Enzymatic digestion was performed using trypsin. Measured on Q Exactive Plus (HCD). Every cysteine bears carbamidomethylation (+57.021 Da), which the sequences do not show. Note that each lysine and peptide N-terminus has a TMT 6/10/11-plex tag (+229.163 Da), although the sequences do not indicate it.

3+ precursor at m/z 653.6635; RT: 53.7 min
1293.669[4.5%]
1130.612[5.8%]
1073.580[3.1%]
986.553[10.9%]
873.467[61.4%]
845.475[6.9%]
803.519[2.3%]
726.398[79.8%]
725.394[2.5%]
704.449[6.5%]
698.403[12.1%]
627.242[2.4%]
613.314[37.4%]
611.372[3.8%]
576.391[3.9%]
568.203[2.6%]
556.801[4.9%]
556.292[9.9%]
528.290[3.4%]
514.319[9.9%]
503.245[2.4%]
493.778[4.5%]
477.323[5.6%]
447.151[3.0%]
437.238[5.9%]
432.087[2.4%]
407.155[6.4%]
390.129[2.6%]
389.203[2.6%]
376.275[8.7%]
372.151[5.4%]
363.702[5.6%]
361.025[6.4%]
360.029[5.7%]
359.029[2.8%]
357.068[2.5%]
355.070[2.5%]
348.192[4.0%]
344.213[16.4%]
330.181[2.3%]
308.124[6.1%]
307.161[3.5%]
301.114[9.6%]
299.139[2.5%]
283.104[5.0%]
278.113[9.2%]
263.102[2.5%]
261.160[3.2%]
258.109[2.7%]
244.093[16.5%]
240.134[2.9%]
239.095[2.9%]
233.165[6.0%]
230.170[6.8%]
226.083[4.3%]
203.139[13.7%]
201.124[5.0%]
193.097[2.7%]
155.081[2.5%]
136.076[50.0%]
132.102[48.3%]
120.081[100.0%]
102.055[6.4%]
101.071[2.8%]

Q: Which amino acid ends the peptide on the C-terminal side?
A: Leucine or isoleucine, L/I.

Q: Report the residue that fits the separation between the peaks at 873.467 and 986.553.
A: The two peaks differ by 113.086; this matches leucine or isoleucine (L/I), residue mass 113.084.

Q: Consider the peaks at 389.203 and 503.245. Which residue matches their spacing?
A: Delta = 114.042; match: asparagine (N) (residue mass 114.043).

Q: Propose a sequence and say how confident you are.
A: NPDGLFISGYYNEGAL 99%

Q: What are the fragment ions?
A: 132.10 -> y1 | 203.14 -> y2 | 389.20 -> y4 | 503.25 -> y5 | 344.21 -> b1 | 556.29 -> b3 | 613.31 -> b4 | 726.40 -> b5 | 873.47 -> b6 | 986.55 -> b7 | 1073.58 -> b8 | 1130.61 -> b9 | 1293.67 -> b10 | 698.40 -> a5 | 845.48 -> a6 | 201.12 -> int. IS | 226.08 -> int. NE-H2O | 233.17 -> int. LF-CO | 244.09 -> int. NE | 258.11 -> int. EGA | 261.16 -> int. LF | 278.11 -> int. YN | 283.10 -> int. NEG-H2O | 301.11 -> int. NEG | 308.12 -> int. SGY | 330.18 -> int. FIS-H2O | 348.19 -> int. FIS | 372.15 -> int. NEGA | 407.16 -> int. YNE | 102.06 -> immonium E | 120.08 -> immonium F | 136.08 -> immonium Y | 230.17 -> intact tag

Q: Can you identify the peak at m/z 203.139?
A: m/z 203.139 is due to y2, that is, the last 2 residues (AL), charge 1+.

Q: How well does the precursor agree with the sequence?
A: theoretical_mz=653.6614; error=+3.2 ppm.